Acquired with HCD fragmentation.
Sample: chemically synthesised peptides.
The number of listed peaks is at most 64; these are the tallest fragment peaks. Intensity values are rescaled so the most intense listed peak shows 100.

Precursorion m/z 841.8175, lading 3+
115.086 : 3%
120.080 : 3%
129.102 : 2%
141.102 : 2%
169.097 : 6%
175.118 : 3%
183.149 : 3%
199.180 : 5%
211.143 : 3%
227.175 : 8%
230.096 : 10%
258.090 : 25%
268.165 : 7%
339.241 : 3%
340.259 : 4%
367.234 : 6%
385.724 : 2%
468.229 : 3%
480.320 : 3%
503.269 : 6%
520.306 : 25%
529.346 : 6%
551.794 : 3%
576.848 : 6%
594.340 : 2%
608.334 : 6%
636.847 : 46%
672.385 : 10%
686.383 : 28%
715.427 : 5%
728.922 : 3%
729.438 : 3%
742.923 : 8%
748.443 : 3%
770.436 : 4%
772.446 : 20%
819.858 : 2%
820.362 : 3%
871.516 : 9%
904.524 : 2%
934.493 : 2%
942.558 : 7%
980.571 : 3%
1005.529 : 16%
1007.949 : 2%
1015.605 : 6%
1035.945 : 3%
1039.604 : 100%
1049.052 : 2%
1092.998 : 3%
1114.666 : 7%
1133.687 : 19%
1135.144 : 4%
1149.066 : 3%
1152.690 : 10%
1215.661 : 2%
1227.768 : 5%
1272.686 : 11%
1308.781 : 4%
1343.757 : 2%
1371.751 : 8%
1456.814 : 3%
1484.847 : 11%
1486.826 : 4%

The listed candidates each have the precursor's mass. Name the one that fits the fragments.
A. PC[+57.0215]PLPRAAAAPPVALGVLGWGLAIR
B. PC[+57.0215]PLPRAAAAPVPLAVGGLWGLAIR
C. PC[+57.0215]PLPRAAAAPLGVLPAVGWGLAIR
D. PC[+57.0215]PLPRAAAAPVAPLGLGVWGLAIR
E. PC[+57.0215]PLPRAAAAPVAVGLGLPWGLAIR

C, namely PC[+57.0215]PLPRAAAAPLGVLPAVGWGLAIR. The matched b and y ions number 12 for A, 11 for B, 26 for C, 14 for D and 16 for E.

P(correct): 99%
Labelled peaks: 175.118 -> y1, 529.346 -> y5, 715.427 -> y6, 772.446 -> y7, 871.516 -> y8, 942.558 -> y9, 1039.604 -> y10, 520.306 -> y10²⁺, 1152.690 -> y11, 576.848 -> y11²⁺, 1308.781 -> y13, 1133.687 -> y23²⁺, 258.090 -> b2, 468.229 -> b4, 934.493 -> b9, 1005.529 -> b10, 503.269 -> b10²⁺, 551.794 -> b11²⁺, 1215.661 -> b12, 608.334 -> b12²⁺, 1272.686 -> b13, 636.847 -> b13²⁺, 1371.751 -> b14, 686.383 -> b14²⁺, 1484.847 -> b15, 742.923 -> b15²⁺, 230.096 -> a2, 1343.757 -> a14, 141.102 -> int. AP-CO, 169.097 -> int. AP, 183.149 -> int. PL-CO, 211.143 -> int. PL, 268.165 -> int. PLG, 367.234 -> int. PLGV, 480.320 -> int. PLGVL